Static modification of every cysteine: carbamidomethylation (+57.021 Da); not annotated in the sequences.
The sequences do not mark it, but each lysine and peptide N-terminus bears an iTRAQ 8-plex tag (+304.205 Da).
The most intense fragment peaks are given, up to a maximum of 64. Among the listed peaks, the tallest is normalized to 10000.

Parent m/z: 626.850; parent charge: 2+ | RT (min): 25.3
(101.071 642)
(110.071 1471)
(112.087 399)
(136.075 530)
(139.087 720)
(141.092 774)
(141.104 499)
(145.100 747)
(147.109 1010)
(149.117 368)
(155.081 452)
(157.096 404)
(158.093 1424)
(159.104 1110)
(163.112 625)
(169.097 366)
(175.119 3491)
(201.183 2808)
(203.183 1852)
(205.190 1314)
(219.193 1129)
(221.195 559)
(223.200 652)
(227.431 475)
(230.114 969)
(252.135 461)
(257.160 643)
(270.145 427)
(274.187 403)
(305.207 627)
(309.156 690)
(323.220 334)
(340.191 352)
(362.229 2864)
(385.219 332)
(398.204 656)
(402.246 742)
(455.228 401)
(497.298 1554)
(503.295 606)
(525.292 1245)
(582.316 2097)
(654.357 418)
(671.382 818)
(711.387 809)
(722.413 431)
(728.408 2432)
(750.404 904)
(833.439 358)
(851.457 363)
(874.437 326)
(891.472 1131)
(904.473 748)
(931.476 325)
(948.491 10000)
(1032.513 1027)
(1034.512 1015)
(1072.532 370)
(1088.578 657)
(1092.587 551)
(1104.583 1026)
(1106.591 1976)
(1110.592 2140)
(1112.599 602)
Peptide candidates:
  GYGPATQVR	very strong
Modified residues: only the fixed ones
Elemental formula: C48[13C]7H89N16[15N]O16
Matched intensity: 39%
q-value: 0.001
Residues whose order the peaks leave open: P4-A5
Labelled peaks: 175.119 -> y1; 362.229 -> b1; 728.408 -> y7; 582.316 -> b3; 497.298 -> a2; 158.093 -> y1-NH3; 525.292 -> b2; 891.472 -> y8; 750.404 -> b5; 671.382 -> y6; 711.387 -> y7-NH3; 402.246 -> y3; 398.204 -> internal-PATQ; 257.160 -> y2-NH3; 101.071 -> imm. Q; 503.295 -> y4; 136.075 -> imm. Y; 252.135 -> internal-PAT-H2O; 722.413 -> a5; 270.145 -> internal-PAT; 654.357 -> y6-NH3; 274.187 -> y2; 112.087 -> imm. R-NH3; 851.457 -> b6; 833.439 -> b6-H2O; 385.219 -> y3-NH3; 874.437 -> y8-NH3

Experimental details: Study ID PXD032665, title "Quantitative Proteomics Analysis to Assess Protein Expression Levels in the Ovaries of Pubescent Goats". Taxon: Capra hircus. The sample: strain: Anhui white goat; material: ovary; itraq mix: prepubertal and pubertal ovaries. enzyme=trypsin. Instrument | Q Exactive HF.